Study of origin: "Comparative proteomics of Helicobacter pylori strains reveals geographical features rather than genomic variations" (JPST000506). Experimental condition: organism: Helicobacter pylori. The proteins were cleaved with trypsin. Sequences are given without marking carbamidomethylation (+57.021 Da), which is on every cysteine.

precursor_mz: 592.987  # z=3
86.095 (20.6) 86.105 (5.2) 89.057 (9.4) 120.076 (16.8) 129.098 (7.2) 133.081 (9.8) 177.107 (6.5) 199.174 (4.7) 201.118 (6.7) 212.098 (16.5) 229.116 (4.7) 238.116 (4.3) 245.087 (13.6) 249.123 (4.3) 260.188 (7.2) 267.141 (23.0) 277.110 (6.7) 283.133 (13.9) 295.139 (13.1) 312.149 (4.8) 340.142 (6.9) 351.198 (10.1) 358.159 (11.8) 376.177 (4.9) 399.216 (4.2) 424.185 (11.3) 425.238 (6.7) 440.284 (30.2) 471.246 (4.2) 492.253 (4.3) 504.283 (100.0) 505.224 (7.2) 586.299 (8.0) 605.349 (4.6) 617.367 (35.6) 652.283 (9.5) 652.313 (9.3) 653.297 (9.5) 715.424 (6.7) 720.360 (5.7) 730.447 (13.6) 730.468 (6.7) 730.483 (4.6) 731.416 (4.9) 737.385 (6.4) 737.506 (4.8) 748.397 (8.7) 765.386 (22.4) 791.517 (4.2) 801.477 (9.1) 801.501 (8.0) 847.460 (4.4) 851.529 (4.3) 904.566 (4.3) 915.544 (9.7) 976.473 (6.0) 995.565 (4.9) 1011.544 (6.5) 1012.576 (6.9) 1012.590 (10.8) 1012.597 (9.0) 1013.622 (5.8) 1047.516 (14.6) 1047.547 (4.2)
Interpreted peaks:
m/z 86.095: L/I immonium
m/z 229.116: internal-LD
m/z 295.139: b2
m/z 358.159: internal-ELD
m/z 424.185: b3
m/z 440.284: y4-CH4SO
m/z 471.246: internal-ELDI
m/z 504.283: y4
m/z 505.224: internal-FELD
m/z 617.367: y5
m/z 730.447: y6
m/z 737.385: a6
m/z 765.386: b6
m/z 801.501: y7
m/z 851.529: y8-CH4SO
m/z 915.544: y8
m/z 976.473: b8
m/z 995.565: y9-NH3
m/z 1012.590: y9
m/z 1047.516: b9
Best match: FFELDIPNALIPM[Oxidation]IK
Conf.: near certain, 99%
PTMs: oxidation on M13
Elemental formula: C85H133N17O22S
Share of listed intensity explained: 50%
Bond coverage: 8 of 14
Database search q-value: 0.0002
Observed mass: 1775.939 Da